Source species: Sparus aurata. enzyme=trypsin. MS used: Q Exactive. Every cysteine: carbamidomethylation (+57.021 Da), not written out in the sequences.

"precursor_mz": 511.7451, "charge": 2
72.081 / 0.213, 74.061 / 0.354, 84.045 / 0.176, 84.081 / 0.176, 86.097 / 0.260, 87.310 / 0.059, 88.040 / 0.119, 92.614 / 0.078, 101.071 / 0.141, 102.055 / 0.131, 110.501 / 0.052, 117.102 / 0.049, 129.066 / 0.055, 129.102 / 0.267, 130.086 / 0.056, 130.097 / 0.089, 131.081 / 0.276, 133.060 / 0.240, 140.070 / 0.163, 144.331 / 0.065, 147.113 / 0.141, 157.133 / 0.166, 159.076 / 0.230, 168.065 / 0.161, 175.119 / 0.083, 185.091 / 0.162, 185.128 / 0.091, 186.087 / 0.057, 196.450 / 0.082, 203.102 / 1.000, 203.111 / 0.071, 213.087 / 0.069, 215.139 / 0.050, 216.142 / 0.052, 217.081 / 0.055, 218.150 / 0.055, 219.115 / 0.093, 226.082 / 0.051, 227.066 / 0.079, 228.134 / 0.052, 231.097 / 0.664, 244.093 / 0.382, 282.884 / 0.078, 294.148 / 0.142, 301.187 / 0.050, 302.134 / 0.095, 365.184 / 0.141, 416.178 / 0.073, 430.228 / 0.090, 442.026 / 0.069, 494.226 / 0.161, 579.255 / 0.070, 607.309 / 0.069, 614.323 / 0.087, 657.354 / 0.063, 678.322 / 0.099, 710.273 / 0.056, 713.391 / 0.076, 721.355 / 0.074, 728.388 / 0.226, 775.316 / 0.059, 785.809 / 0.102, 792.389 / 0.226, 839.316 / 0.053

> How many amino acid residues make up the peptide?
Residues: 9.

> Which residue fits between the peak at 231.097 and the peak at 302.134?
Taking the difference yields 71.037, in agreement with alanine (A), residue mass 71.037.

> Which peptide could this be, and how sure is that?
TEANIEAM[Oxidation]K
Chance of being right: 99%
Runners-up: nothing close

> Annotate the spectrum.
147.113 y1 | 294.148 y2 | 365.184 y3 | 494.226 y4 | 607.309 y5 | 721.355 y6 | 792.389 y7 | 231.097 b2 | 302.134 b3 | 416.178 b4 | 129.102 y1-H2O | 130.086 y1-NH3 | 301.187 y3-CH4SO | 430.228 y4-CH4SO | 657.354 y6-CH4SO | 728.388 y7-CH4SO | 213.087 b2-H2O | 74.061 a1 | 203.102 a2 | 84.045 immonium E-H2O | 84.081 immonium K-NH3 | 86.097 immonium L/I | 102.055 immonium E

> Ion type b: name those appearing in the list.
b2, b3 and b4.

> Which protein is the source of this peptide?
Deoxyribonuclease TATDN1 (TATDN1, A0A671TI21), residues 208 to 216.

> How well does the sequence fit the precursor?
We calculate m/z 511.7448, so the error is +0.6 ppm.